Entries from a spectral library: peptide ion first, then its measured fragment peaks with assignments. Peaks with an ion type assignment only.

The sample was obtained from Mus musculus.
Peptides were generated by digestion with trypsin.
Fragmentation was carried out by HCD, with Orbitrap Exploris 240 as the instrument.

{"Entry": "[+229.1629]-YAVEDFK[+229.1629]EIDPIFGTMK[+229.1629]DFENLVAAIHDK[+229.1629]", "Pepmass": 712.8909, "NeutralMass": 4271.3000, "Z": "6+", "ions": [[110.07, 18, "immonium H"], [120.08, 60, "immonium F"], [230.17, 40, "intact tag"], [314.68, 37, "y3++"], [376.28, 96, "y1+"], [464.27, 27, "b2+"], [473.24, 14, "DPIF internal"], [491.30, 36, "y2+"], [563.34, 22, "b3+"], [628.36, 61, "y3+"], [656.37, 41, "b7++"], [692.38, 11, "b4+"], [720.89, 55, "b8++"], [741.45, 19, "y4+"], [777.43, 19, "b9++"], [798.77, 14, "y17+++"], [807.41, 30, "b5+"], [812.48, 25, "y5+"], [825.94, 12, "b10-H2O++"], [834.95, 100, "b10++"], [883.52, 30, "y6+"]]}
Confidence: 99%

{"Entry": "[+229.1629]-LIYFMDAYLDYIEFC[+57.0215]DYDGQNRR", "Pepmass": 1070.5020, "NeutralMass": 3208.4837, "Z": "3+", "ions": [[112.09, 9, "immonium R-NH3"], [120.08, 32, "immonium F"], [136.08, 83, "immonium Y"], [175.12, 33, "y1+"], [230.17, 57, "intact tag"], [249.16, 13, "IY-CO internal"], [277.15, 11, "IY internal"], [315.26, 23, "a1+"], [315.67, 100, "y5++"], [343.25, 51, "b1+"], [392.18, 15, "YLD internal"], [394.14, 9, "FMD internal"], [428.23, 8, "y3-NH3+"], [428.34, 8, "a2+"], [454.72, 51, "y7++"], [456.23, 10, "GQNR internal"], [456.34, 44, "b2+"], [613.32, 27, "y5-NH3+"], [619.40, 37, "b3+"], [630.34, 38, "y5+"], [665.78, 16, "y10++"], [766.47, 39, "b4+"], [868.38, 31, "y13++"], [891.41, 12, "y7-NH3+"], [897.51, 12, "b5+"], [908.43, 12, "y7+"], [1012.54, 47, "b6+"], [1083.57, 50, "b7+"], [1099.48, 20, "y17++"], [1166.46, 10, "y9-NH3+"], [1246.64, 19, "b8+"], [1313.53, 11, "y10-NH3+"], [1442.57, 10, "y11-NH3+"], [1474.75, 17, "b10+"]]}
Confidence: 99%

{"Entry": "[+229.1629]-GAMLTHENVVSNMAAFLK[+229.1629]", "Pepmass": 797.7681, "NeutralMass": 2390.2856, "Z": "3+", "ions": [[110.07, 76, "immonium H"], [230.17, 20, "intact tag"], [376.28, 31, "y1+"], [411.73, 8, "b6-H2O++"], [420.73, 24, "b6++"], [471.26, 8, "b3-H2O+"], [485.25, 51, "b7++"], [489.27, 8, "b3+"], [489.36, 22, "y2+"], [542.28, 100, "b8++"], [591.81, 38, "b9++"], [602.35, 18, "b4+"], [636.43, 24, "y3+"], [641.34, 8, "b10++"], [675.85, 9, "b11-H2O++"], [685.39, 10, "b5-H2O+"], [703.40, 43, "b5+"], [707.46, 25, "y4+"], [778.50, 26, "y5+"], [840.46, 8, "b6+"], [909.54, 8, "y6+"], [1023.59, 7, "y7+"], [1110.62, 19, "y8+"], [1209.69, 9, "y9+"]]}
Confidence: 99%

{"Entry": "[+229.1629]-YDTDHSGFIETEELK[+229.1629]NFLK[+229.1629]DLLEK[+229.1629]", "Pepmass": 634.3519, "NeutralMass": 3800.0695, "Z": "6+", "ions": [[110.07, 32, "immonium H"], [120.08, 100, "immonium F"], [230.17, 80, "intact tag"], [376.27, 69, "y1+"], [431.20, 25, "b5++"], [473.29, 15, "K[+229.1629]D internal"], [474.72, 26, "b6++"], [494.22, 44, "b7-H2O++"], [503.23, 81, "b7++"], [505.32, 64, "y2+"], [576.76, 92, "b8++"], [602.39, 20, "y6++"], [602.89, 21, "y6++ 13C"], [618.40, 28, "y3+"], [645.75, 26, "y10+++"], [658.93, 39, "y7++"], [683.44, 22, "y11+++"], [697.82, 45, "b10++"], [724.33, 40, "b4+"], [726.46, 22, "y12+++"], [726.79, 33, "y12+++ 13C"], [731.48, 15, "y4+"], [739.34, 17, "b11-H2O++"], [789.49, 18, "y9++"]]}
Confidence: 99%

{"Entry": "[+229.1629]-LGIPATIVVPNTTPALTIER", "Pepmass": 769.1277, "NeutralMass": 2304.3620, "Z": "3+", "ions": [[169.13, 13, "VP-CO internal"], [175.12, 13, "y1+"], [197.13, 7, "VP internal"], [212.10, 16, "PN internal"], [230.17, 10, "intact tag"], [313.15, 7, "PNT internal"], [400.28, 14, "b2+"], [485.36, 14, "a3+"], [513.36, 77, "b3+"], [681.45, 25, "b5+"], [754.50, 5, "a6+"], [764.49, 60, "b6-H2O+"], [782.50, 79, "b6+"], [799.47, 54, "y7+"], [867.58, 6, "a7+"], [877.57, 9, "b7-H2O+"], [895.58, 44, "b7+"], [900.51, 11, "y8+"], [994.65, 24, "b8+"], [1001.56, 13, "y9+"], [1093.72, 9, "b9+"], [1115.60, 12, "y10+"], [1194.65, 6, "y11-H2O+"], [1195.64, 9, "y11-NH3+"], [1212.66, 100, "y11+"], [1311.73, 8, "y12+"]]}
Confidence: 99%